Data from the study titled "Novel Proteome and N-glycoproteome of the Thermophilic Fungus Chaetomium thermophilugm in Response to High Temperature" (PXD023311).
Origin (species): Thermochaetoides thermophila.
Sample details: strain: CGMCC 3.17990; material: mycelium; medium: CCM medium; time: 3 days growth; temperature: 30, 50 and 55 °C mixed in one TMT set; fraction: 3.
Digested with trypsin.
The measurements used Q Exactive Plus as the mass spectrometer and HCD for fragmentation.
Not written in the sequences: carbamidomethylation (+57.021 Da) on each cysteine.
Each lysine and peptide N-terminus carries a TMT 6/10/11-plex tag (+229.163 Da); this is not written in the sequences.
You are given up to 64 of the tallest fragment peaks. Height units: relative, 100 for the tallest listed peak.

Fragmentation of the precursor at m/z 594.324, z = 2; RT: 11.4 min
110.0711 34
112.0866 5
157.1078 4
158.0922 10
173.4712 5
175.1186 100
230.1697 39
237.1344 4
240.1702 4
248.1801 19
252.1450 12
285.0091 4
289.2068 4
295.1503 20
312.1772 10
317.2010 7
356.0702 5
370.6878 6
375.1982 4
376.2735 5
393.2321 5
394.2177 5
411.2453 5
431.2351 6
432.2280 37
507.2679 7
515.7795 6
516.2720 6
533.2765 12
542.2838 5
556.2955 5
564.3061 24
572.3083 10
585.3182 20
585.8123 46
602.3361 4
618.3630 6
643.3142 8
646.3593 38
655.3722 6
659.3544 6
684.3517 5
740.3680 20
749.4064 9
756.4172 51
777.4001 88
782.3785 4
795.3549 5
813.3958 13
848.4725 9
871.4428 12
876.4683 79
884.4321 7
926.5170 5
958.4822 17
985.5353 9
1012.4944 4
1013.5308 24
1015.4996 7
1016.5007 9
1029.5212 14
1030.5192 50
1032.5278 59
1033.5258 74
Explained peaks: immonium H (110.0711) | immonium R-NH3 (112.0866) | y1-H2O (157.1078) | y1-NH3 (158.0922) | y1 (175.1186) | tag ion (230.1697) | internal VH (237.1344) | a1 (289.2068) | y2-NH3 (295.1503) | y2 (312.1772) | b1 (317.2010) | y3-H2O (393.2321) | y3-NH3 (394.2177) | y3 (411.2453) | b2 (432.2280) | b7 2+ (507.2679) | b3 (533.2765) | y4 (542.2838) | parent-H2O 2+ (585.3182) | parent-NH3 2+ (585.8123) | a4 (618.3630) | b4 (646.3593) | y5 (655.3722) | a5 (749.4064) | y6 (756.4172) | b5 (777.4001) | a6 (848.4725) | y7 (871.4428) | b6 (876.4683) | a7 (985.5353) | b7 (1013.5308)
Peptide: SDTLMVHR - confident
Modified residues: only the fixed ones | Chemical formula: C47[13C]4H87N14[15N]O15S | Calculated mass: 1186.6331 Da | Matched intensity: 62% | Backbone bonds with an ion: 7 of 7 | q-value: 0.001 | Protein match: Uncharacterized protein (CTHT_0052320, G0SDM6) | Protein's organism: Chaetomium thermophilum | Neutral mass: 1186.633 Da